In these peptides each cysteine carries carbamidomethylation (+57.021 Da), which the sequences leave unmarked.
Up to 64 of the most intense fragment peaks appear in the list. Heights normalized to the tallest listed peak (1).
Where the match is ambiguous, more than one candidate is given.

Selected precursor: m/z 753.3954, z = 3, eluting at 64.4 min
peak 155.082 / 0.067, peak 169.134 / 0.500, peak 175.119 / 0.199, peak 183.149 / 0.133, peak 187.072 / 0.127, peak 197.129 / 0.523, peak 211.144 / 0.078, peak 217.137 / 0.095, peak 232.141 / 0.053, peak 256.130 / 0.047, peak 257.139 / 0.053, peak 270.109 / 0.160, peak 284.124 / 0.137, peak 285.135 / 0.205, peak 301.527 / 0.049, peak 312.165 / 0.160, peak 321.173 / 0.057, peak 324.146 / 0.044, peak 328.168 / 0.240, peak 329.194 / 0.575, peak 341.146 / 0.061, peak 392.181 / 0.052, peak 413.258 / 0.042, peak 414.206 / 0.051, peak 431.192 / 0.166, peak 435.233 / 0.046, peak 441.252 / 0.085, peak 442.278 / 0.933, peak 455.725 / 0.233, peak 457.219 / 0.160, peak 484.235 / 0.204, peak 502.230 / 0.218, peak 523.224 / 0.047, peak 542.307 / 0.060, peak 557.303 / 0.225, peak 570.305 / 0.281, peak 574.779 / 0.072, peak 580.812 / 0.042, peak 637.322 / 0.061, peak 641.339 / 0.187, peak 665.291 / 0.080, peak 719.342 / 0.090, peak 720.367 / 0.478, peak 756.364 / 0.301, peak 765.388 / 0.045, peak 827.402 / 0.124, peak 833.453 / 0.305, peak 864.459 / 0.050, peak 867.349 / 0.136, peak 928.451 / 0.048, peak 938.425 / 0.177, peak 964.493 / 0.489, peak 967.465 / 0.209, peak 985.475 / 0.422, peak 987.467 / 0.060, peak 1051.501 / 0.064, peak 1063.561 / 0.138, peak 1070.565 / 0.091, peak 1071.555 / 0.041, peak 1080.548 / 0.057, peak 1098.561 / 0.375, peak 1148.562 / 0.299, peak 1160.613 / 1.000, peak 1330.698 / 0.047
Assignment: HFTAIADATGLPVMLYDIPGR (prob. 99%)
Modifications: none
Molecular formula: C103H160N26O29S
Monoisotopic mass: 2257.1565 Da
Precursor mass error: +3.5 ppm
Intensity explained: 81%
Cleavages seen: 18 of 20
Protein match: 4-hydroxy-tetrahydrodipicolinate synthase (dapA, A0ABY6ICP1)
Species: Streptomyces peucetius
Stretches of unproven order: H1-F2, T3-A4
Peak identities:
ion	m/z
y1	175.12
y2	232.14
y3	329.19
y4	442.28
y5	557.30
y6	720.37
y7	833.45
y8	964.49
y9	1063.56
y10	1160.61
y10++	580.81
b2	285.14
b4	457.22
b5	570.31
b6	641.34
b6++	321.17
b7	756.36
b8	827.40
b8++	414.21
b9	928.45
b10	985.48
b11	1098.56
y3-NH3	312.17
b9-H2O++	455.73
b10-H2O	967.47
b10-H2O++	484.24
b11-H2O	1080.55
a2	257.14
a5	542.31
a11	1070.57
internal PG	155.08
internal PV-CO	169.13
internal LP-CO	183.15
internal AD	187.07
internal PV	197.13
internal LP	211.14
internal PVM	328.17
internal LYD	392.18
internal LPVM	441.25
internal MLYD	523.22
internal PVMLYD	719.34

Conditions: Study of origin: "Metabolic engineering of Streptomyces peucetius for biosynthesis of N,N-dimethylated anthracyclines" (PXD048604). The sample was sourced from Streptomyces peucetius subsp. caesius. Protein cleavage by trypsin. Setup: Q Exactive HF, HCD.